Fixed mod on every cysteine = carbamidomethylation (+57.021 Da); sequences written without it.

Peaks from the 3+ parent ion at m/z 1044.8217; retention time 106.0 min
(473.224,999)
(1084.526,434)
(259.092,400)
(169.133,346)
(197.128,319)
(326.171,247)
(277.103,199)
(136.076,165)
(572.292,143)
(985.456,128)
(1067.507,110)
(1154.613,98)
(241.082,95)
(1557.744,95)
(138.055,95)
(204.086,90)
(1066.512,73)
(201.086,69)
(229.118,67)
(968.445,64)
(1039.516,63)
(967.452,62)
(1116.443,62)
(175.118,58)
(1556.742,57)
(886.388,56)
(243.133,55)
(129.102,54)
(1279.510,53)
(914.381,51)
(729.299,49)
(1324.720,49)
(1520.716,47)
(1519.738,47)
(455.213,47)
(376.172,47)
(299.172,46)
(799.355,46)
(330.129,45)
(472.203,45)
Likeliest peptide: AEEAAQENASDYLAIPSENKENSVVPVEE, 0.90
Modified residues: none | Molecular formula: C132H206N34O54 | Calculated monoisotopic mass: 3131.4419 Da | Precursor error: +0.4 ppm | Share of listed intensity explained: 67% | Protein: Sodium channel regulatory subunit beta-3 (Scn3b, Q8BHK2) | Protein positions: 187-215 | Observed mass: 3131.443 Da
Labelled peaks: immonium Y 136.076, internal VP-CO 169.133, internal VP 197.128, b2 201.086, internal VE 229.118, y2-H2O 259.092, y2 277.103, internal PVE 326.171, b3 330.129, y3 376.172, y4-H2O 455.213, b5 472.203, y4 473.224, y5 572.292, b7 729.299, a9 886.388, b9 914.381, b11 1116.443, b12 1279.510, y14 1556.742, y14 iso1 1557.744

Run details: Sample source (organism): Mus musculus. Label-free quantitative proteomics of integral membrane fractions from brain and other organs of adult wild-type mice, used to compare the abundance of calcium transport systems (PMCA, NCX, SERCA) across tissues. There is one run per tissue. Sample details: genotype: wild type; material: lung; extract: integral membrane fraction (carbonate-extracted); time: adult. The peptides come from proteins digested with trypsin.